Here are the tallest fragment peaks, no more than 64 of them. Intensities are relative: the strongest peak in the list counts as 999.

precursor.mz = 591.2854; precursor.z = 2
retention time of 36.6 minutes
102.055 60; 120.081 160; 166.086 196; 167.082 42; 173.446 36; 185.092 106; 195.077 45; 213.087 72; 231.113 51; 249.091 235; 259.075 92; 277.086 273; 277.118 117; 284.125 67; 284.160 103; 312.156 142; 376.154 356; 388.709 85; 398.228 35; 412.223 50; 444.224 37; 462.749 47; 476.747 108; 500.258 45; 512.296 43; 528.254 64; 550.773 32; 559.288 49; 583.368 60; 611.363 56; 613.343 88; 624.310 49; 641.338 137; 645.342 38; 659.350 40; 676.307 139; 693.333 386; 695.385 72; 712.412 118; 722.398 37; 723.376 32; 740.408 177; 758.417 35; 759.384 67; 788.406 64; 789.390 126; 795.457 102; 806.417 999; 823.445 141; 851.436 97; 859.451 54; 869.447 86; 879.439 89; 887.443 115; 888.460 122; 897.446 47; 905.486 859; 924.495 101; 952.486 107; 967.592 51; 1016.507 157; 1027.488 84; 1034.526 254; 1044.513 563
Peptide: M(+15.99)EVIRNQEF
Conf.: firm
Calculated mass: 1180.5547 Da
Mass error: +1.3 ppm
Backbone bonds with an ion: 8 of 8
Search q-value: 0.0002
Assignments: 102.055 immonium E, 120.081 immonium F, 166.086 y1, 213.087 b2-CH4SO, 249.091 a2, 259.075 b2-H2O, 277.086 b2, 277.118 y2-H2O, 312.156 b3-CH4SO, 376.154 b3, 444.224 b7++, 512.296 int IRNQ, 528.254 int RNQE, 559.288 prec-CH4SO++, 645.342 b5, 676.307 y5-NH3, 693.333 y5, 695.385 b6-CH4SO, 759.384 b6, 788.406 y6-H2O, 789.390 y6-NH3, 806.417 y6, 823.445 b7-CH4SO, 859.451 a7, 887.443 b7, 888.460 y7-NH3, 905.486 y7, 952.486 b8-CH4SO, 1034.526 y8

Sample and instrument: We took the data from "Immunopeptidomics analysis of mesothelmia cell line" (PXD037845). The sample originates from Homo sapiens. Prep note: protease digestion skipped. Run on Orbitrap Fusion.